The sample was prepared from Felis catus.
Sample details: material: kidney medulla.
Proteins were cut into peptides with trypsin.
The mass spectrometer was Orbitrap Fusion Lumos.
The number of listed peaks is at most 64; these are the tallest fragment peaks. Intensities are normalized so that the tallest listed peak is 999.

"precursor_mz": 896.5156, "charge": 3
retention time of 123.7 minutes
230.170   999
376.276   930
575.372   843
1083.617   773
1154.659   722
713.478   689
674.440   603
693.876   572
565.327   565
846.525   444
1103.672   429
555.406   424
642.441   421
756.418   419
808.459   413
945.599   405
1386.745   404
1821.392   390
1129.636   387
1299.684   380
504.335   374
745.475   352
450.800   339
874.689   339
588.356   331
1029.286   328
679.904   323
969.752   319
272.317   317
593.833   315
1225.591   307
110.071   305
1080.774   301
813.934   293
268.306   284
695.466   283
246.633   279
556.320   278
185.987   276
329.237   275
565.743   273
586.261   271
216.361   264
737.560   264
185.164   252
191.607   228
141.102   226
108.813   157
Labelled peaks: [(376.276, "y1 +K(+229.16)"), (504.335, "y2 +Q"), (575.372, "y3 +A"), (674.440, "y4 +V"), (745.475, "y5 +A"), (846.525, "y6 +T"), (945.599, "y7 +V"), (1103.672, "y9 +TG"), (588.356, "b3 +TK(+229.16)E"), (1129.636, "b8"), (565.327, "b8^2+"), (593.833, "b9^2+ +G"), (1386.745, "b11 +EA"), (693.876, "b11^2+"), (556.320, "b8-18^2+"), (230.170, "intact tag")]
Top hit: TK(+229.16)EQVTNVGEAVVTGVTAVAQK(+229.16) (confidence 99%)
Intensity explained: 42%
Source protein: Alpha-synuclein (SNCA, A0ABI7Y1E3)
Measured neutral mass: 2686.525 Da
Order taken from the database: T1-E3, Q4-V8, E10-A11, T14-G15